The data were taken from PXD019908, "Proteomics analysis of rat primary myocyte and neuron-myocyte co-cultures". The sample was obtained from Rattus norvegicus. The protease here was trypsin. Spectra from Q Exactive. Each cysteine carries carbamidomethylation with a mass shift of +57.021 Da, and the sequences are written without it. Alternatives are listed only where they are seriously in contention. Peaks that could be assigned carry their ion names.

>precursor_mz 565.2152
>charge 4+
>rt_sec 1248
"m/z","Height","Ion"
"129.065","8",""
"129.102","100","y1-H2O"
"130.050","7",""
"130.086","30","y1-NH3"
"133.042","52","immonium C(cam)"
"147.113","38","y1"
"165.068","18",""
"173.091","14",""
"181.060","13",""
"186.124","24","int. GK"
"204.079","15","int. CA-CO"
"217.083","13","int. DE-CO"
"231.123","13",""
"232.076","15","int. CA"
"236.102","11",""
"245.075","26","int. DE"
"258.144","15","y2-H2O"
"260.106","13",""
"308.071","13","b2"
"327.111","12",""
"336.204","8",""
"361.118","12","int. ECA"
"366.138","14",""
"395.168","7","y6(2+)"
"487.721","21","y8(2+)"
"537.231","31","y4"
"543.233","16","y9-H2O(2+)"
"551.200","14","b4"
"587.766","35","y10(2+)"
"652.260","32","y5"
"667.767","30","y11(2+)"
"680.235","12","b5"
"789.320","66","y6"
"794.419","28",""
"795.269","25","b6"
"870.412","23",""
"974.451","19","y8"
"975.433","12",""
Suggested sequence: M[Oxidation]CKDEDECAEGKHDCTEK (prob. 0.99)
PTMs: oxidation on M1
Formula: C85H136N26O38S4
Precursor mass error: -3.3 ppm
Explained intensity: 77%
Backbone bonds with an ion: 11 of 17
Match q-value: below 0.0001
Protein match: Fibrillin-1 (Fbn1, A6HPX0)
Protein positions: 2245-2262
Protein's organism: Rattus norvegicus
Stretches of unproven order: M1-C2, K3-D4, A9-E10, G11-K12, C15-E17